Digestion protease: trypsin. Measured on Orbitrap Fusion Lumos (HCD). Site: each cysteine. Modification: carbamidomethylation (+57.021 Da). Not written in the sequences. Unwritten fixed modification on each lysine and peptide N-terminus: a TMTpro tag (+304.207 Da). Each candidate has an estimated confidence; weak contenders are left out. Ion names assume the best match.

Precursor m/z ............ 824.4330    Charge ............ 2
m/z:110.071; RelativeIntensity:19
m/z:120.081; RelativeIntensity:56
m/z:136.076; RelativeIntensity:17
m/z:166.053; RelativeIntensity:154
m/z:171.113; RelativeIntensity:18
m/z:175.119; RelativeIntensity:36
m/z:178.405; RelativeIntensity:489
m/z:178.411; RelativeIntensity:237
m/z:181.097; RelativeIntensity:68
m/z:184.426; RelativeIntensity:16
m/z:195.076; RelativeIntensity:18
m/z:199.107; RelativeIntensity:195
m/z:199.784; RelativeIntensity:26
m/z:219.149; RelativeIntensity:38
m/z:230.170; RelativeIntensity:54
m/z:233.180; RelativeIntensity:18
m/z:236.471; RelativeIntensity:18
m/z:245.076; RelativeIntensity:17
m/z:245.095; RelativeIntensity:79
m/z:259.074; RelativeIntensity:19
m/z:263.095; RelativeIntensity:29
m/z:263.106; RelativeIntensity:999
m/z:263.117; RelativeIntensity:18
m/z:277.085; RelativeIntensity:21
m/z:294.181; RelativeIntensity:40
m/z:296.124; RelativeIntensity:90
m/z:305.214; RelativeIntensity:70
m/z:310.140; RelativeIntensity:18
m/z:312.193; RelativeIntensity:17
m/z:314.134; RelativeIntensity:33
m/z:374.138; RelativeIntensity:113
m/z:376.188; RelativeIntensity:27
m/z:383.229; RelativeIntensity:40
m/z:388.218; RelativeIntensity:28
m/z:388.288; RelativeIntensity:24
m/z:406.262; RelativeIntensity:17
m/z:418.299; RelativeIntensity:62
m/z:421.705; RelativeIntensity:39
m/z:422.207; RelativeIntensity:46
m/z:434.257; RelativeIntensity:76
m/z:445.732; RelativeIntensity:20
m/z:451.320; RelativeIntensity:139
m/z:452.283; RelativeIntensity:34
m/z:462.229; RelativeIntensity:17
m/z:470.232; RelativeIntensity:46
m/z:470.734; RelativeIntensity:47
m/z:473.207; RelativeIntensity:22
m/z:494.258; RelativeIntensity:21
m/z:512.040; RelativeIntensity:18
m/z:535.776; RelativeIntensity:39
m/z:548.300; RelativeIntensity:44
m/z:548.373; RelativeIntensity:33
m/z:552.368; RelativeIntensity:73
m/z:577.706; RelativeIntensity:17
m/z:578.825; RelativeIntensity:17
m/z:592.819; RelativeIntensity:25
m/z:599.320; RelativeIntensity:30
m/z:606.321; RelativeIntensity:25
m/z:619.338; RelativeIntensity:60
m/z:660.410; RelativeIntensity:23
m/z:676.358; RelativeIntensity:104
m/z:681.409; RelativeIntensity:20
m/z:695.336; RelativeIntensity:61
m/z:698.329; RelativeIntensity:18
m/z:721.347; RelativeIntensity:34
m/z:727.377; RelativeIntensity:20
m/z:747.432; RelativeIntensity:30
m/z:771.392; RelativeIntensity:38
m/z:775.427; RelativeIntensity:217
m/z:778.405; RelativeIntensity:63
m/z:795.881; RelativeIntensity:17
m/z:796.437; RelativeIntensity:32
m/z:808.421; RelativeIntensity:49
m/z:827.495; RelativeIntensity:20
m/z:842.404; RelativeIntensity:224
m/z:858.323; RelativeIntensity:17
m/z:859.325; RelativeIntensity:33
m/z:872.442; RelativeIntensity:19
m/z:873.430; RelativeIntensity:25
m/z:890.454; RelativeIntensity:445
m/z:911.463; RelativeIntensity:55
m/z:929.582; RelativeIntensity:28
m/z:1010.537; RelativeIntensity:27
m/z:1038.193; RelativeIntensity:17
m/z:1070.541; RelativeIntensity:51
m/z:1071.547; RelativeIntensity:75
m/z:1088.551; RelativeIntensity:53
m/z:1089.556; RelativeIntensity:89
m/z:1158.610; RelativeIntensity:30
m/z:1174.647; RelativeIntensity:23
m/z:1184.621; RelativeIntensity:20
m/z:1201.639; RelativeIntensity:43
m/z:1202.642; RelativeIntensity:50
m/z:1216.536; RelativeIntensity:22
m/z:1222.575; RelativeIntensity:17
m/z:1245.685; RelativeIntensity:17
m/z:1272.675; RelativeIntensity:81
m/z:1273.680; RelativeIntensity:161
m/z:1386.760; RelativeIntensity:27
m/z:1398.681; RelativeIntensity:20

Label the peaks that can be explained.
- 166.053: y1 +M[Oxidation]
- 263.106: y2 +P
- 376.188: y3 +I
- 873.430: y8
- 434.257: b1 +E
- 548.300: b2 +N
- 619.338: b3 +A
- 676.358: b4 +G
- 775.427: b5 +V
- 890.454: b6 +D
- 1088.551: b8 +PT
- 1201.639: b9 +L
- 1272.675: b10 +A
- 199.107: y2-CH4SO
- 245.095: y2-H2O
- 312.193: y3-CH4SO
- 383.229: y4-CH4SO
- 872.442: b6-H2O
- 1070.541: b8-H2O
- 1184.621: b9-NH3
- 406.262: a1
- 747.432: a5
- 296.124: internal-DPT-H2O
- 314.134: internal-DPT
- 305.214: cleaved tag
- 1202.642: b9 iso1

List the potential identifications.
ENAGVDPTLAIPM[Oxidation]
Probability correct: 98%
Alternatives: none in contention